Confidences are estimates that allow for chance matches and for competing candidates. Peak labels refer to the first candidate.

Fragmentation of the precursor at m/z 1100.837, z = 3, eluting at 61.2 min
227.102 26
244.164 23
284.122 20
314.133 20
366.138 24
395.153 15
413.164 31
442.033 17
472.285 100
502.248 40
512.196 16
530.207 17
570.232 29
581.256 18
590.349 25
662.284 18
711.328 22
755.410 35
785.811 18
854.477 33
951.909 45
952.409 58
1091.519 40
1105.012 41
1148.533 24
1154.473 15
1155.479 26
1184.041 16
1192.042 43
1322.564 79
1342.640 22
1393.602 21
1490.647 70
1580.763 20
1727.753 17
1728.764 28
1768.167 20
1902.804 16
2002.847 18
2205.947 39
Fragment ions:
502.248  y4
1091.519  y10
1580.763  y15
1105.012  y21++
1148.533  y22++
1192.042  y23++
1342.640  y26++
530.207  b5
512.196  b5-H2O
314.133  SPE internal
Assignment: ESSPESSTLSSPDTESVTTSTVSSADKTPEEK 0.90
Calculated monoisotopic mass: 3299.4900 Da | Protein: Protein phosphatase 1 regulatory subunit (ppp1r12c, A0A671TMA3) | Order not fixed by the main ion series: E1-E5, S7-L9, P12-V17, T18-V22, S23-T28, P29-K32

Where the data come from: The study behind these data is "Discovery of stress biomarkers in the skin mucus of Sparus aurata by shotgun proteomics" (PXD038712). Derived from Sparus aurata. Sample details: material: skin mucus; treatment: hypoxia. Enzymatic digestion was performed using trypsin. Instrument | Q Exactive.